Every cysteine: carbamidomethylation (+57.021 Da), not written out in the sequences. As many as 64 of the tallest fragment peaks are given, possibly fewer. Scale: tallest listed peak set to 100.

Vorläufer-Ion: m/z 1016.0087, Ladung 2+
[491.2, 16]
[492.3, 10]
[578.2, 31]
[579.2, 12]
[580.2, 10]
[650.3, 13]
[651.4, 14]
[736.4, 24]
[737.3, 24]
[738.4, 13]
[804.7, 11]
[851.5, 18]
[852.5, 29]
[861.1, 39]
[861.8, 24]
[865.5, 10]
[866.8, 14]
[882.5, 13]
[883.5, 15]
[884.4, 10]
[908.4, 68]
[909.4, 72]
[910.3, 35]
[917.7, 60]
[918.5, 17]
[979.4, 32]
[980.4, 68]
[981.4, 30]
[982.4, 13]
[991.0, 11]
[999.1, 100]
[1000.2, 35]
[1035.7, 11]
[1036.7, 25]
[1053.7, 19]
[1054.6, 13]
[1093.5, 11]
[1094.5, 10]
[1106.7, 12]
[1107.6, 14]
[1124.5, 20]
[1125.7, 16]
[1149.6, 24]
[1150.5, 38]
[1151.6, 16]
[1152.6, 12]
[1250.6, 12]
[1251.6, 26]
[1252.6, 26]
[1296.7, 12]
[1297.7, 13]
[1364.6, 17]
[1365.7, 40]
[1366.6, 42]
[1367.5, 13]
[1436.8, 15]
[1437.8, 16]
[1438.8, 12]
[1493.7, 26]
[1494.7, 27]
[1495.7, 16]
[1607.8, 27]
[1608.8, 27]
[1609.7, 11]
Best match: VVILNGANTGLAGDSASGGDSR - fairly high
Elemental formula: C82H139N27O33; Theoretical neutral mass: 2030.0029 Da; Precursor mass error: -0.0 ppm; Explained intensity: 28%; Backbone bonds with an ion: 9 of 21; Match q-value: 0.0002; Protein match: Galactose oxidase-like Early set domain-containing protein (CHLRE_17g732350v5, A0A2K3CR29); Protein positions: 872-893; Precursor neutral mass: 2030.003 Da; Order not fixed by the main ion series: V1-A7, G10-L11, S15-A16, G18-R22
Explained peaks:
m/z 491.2: y5
m/z 578.2: y6
m/z 579.2: y6 13C
m/z 650.3: b7-NH3
m/z 736.4: y8
m/z 851.5: y9
m/z 865.5: b9-NH3
m/z 882.5: b9
m/z 908.4: y10
m/z 979.4: y11
m/z 1035.7: b11-NH3
m/z 1106.7: b12-NH3
m/z 1149.6: y13
m/z 1250.6: y14
m/z 1364.6: y15
m/z 1365.7: b15-NH3
m/z 1366.6: b15-NH3 13C
m/z 1436.8: b16-NH3
m/z 1437.8: b16-NH3 13C

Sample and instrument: This one is from Chlamydomonas reinhardtii. Experimental condition: run type: fraction series; strain: UTEX 2337 (cell wall-less); material: whole cells; extract: nuclear extract (CelLytic PN kit); method: size exclusion fractionation (BioSep-SEC-s4000), Orbitrap Fusion; fraction: 14. Protease: trypsin. MS2 resolution: low (0.5 m/z tolerance).